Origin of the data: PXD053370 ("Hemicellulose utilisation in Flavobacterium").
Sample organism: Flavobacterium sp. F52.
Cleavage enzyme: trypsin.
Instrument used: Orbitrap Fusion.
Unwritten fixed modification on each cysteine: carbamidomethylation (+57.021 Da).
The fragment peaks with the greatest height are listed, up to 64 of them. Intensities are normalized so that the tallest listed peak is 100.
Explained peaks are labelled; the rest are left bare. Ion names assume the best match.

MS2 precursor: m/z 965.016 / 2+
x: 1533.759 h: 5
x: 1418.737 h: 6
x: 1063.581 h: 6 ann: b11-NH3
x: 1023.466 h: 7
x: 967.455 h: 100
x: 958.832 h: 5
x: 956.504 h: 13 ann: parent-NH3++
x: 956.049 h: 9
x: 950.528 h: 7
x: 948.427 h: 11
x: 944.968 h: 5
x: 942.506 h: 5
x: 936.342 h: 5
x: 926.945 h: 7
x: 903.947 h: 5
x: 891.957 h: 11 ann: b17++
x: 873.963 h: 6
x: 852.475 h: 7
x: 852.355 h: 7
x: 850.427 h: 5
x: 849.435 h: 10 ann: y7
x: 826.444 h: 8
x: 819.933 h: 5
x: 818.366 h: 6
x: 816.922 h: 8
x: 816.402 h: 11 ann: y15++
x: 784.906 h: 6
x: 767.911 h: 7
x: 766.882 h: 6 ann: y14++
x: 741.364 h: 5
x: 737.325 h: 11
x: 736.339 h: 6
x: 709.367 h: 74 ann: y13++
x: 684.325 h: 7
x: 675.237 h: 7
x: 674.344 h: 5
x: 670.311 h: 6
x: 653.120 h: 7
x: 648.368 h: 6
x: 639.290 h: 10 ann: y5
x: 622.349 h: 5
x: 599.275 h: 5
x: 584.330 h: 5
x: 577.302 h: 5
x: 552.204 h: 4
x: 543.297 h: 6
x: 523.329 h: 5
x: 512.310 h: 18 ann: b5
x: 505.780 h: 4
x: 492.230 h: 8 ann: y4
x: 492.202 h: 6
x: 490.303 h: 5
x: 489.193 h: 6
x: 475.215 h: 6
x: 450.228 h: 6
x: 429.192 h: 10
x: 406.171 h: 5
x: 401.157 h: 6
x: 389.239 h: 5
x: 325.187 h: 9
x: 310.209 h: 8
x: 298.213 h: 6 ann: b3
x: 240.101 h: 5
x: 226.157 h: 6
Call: LAIVDPASGKQPLFTEDK
How sure: probable, 90%
Modified residues: none
Theoretical neutral mass: 1928.0255 Da
Share of listed intensity explained: 29%
Bond coverage: 7 of 17
Source protein: asparagine synthase (glutamine-hydrolyzing) (asnB_2, A0A1G5EHP0)
Residues: 51-68